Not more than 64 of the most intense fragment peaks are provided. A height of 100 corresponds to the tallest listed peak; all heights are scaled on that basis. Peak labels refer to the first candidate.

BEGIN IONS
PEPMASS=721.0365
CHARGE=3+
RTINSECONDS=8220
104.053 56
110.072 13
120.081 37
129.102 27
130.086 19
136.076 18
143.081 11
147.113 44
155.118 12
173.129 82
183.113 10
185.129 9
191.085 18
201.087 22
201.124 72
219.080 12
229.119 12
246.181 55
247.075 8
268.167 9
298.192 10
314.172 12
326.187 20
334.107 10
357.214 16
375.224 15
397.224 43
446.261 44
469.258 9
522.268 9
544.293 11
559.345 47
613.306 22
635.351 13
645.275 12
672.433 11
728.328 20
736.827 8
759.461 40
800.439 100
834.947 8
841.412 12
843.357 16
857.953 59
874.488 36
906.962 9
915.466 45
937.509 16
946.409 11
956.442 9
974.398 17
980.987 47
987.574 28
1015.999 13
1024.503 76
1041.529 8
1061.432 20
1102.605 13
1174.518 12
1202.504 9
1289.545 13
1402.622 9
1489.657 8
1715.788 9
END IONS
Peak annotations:
ion	m/z
immonium M	104.053
y1-H2O	129.102
y1-NH3	130.086
y1	147.113
a2	173.129
b2-H2O	183.113
internal IA	185.129
internal SM-CO	191.085
internal AE	201.087
b2	201.124
internal SM	219.080
internal LD	229.119
y2	246.181
internal MD	247.075
internal IAE	314.172
internal SMD	334.107
y3-H2O	357.214
y3	375.224
y4	446.261
y5	559.345
y6	672.433
b13-NH3++	736.827
y7	759.461
y14++	800.439
y15++	857.953
y8	874.488
y16++	915.466
b8	946.409
y17++	980.987
y9	987.574
y18-NH3++	1015.999
y18++	1024.503
y10	1102.605
b10	1174.518
b12	1402.622
b13	1489.657
Call: LSMDN[Deamidated]NRNLDLDSIIAEVK (confidence 95%)
Molecular formula: C90H153N25O34S
Monoisotopic mass: 2160.0732 Da
Cleavages seen: 16 of 18
Order not shown by the fragments: N6-N8

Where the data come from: The sample was prepared from Homo sapiens. Ions fragmented via HCD.